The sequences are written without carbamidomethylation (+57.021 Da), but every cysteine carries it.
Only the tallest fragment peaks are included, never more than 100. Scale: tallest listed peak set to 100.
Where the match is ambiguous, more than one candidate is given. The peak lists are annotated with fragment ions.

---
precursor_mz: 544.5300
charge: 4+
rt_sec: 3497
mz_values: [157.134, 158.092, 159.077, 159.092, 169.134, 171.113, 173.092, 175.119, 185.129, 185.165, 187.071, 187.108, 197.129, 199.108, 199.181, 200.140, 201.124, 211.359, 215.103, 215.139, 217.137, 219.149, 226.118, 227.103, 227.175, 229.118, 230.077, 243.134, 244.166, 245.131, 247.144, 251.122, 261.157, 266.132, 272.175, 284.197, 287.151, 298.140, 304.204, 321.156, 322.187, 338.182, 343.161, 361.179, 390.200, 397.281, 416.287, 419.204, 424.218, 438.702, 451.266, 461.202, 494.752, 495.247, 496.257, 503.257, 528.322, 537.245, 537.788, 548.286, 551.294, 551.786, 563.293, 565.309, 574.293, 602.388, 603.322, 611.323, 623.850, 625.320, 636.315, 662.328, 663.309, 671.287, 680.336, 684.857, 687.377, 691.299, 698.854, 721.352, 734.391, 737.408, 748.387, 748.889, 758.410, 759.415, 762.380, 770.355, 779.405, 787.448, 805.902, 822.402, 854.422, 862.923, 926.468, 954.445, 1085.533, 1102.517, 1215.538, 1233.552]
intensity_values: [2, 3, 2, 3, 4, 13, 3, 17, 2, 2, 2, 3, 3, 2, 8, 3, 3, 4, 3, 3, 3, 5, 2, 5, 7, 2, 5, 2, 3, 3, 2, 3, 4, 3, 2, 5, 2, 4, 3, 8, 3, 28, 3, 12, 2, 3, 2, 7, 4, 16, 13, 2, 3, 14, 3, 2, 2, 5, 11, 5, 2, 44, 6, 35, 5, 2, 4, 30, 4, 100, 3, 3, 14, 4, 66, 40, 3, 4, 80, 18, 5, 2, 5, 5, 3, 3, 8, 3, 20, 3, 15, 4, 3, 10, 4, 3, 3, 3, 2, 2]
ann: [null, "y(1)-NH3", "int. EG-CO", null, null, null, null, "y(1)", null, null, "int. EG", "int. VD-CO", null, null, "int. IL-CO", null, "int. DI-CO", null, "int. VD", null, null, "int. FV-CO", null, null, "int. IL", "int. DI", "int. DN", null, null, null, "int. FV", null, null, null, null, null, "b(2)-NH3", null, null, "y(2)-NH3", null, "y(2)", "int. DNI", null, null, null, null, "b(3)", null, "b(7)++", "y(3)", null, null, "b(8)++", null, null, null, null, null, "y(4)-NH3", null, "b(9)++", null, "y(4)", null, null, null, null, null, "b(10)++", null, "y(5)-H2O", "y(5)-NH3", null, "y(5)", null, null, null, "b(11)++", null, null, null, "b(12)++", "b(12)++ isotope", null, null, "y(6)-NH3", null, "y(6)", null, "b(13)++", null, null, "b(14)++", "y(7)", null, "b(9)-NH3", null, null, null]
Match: FRDEGRDILFFVDNIYR
Confidence in the match: almost certain
Modified residues: none; Molecular formula: C100H147N27O28; Monoisotopic mass: 2174.0909 Da; Precursor mass error: +0.0 ppm; Intensity explained: 65%; Cleavages seen: 11 of 16; Observed mass: 2174.091 Da

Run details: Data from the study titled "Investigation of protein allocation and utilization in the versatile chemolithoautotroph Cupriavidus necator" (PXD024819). The sample originates from Cupriavidus necator H16. The sample was digested using trypsin. Mass spectrometer Q Exactive HF, fragmentation HCD.